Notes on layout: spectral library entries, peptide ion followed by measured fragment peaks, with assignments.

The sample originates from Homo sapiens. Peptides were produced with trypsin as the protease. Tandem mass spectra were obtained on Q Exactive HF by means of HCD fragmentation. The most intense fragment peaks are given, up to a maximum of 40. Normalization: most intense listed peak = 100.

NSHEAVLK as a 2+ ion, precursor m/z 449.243
129.07;6
129.10;100 [y1-18]
130.09;58 [y1-17]
136.08;6
147.11;79 [y1]
149.02;13
157.06;7
174.09;12 [a2]
175.12;15
237.09;6
239.10;7
244.17;6
246.18;11
260.20;20 [y2]
267.11;7 [int HE]
313.14;6
321.13;10 [b3-18]
323.60;14
332.12;20
333.11;14
338.14;7 [int HEA]
339.14;8 [b3]
340.10;17
348.71;30 [y6^2]
361.03;9
382.21;6
388.21;19
392.22;18 [y7^2]
437.21;13 [int HEAV]
440.73;9 [prec-17^2]
447.23;12
468.19;10 [b4]
522.19;6 [b5-17]
539.22;32 [b5]
550.30;7
559.34;17 [y5]
621.26;7 [b6-17]
638.29;23 [b6]
683.41;9
696.40;14 [y6]
Probability correct: 0.99

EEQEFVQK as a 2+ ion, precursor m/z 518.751
120.08;17 [immonium F]
129.07;16
129.10;33 [y1-18]
130.09;25 [y1-17]
136.08;12
147.11;44 [y1]
149.04;34
152.06;7
167.06;26
167.08;12
175.12;13
195.08;26
213.09;27
221.08;10
228.13;11 [int VQ]
231.10;30 [a2]
235.07;7
239.09;10
240.10;12 [int EQ-18]
240.13;11
241.08;47 [b2-18]
257.16;25 [y2-18]
258.11;25 [int EQ]
258.14;48 [y2-17]
275.17;33 [y2]
277.12;7 [int EF]
281.05;36
299.06;100
344.98;26
359.03;17
369.14;31 [b3-18]
374.24;27 [y3]
380.70;10 [y6-18^2]
388.15;8
415.04;23
498.18;17 [b4-18]
521.31;29 [y4]
650.35;22 [y5]
761.38;19 [y6-17]
778.41;12 [y6]
Probability correct: 0.99